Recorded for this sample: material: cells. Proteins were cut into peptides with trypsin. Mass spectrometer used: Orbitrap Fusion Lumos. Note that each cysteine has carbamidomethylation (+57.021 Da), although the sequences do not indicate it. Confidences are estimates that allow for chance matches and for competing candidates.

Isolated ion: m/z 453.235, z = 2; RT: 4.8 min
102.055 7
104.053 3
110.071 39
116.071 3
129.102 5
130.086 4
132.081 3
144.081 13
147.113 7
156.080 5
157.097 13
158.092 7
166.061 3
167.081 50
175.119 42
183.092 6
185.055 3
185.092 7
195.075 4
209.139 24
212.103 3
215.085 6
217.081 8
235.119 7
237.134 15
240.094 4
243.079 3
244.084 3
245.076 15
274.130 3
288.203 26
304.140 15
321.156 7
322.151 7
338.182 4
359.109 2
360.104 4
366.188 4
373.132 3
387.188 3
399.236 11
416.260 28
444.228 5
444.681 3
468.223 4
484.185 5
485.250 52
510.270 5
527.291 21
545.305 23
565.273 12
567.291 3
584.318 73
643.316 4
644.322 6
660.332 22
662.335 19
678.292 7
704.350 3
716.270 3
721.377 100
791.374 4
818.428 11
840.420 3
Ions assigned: [(175.119, "y1"), (338.182, "y2"), (485.250, "y3"), (584.318, "y4"), (721.377, "y5"), (818.428, "y6"), (185.092, "b2"), (322.151, "b3"), (158.092, "y1-NH3"), (321.156, "y2-NH3"), (468.223, "y3-NH3"), (567.291, "y4-NH3"), (704.350, "y5-NH3"), (167.081, "b2-H2O"), (304.140, "b3-H2O"), (157.097, "a2"), (444.228, "parent-H2O++"), (209.139, "int. HV-CO"), (235.119, "int. PH"), (237.134, "int. HV"), (644.322, "int. PHVFY"), (110.071, "imm. H")]
Assignment: SPHVFYR
Estimated probability: 0.99
PTMs: none
Molecular formula: C43H60N12O10
Intensity explained: 60%
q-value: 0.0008
Measured neutral mass: 904.455 Da
Residues whose order the peaks leave open: none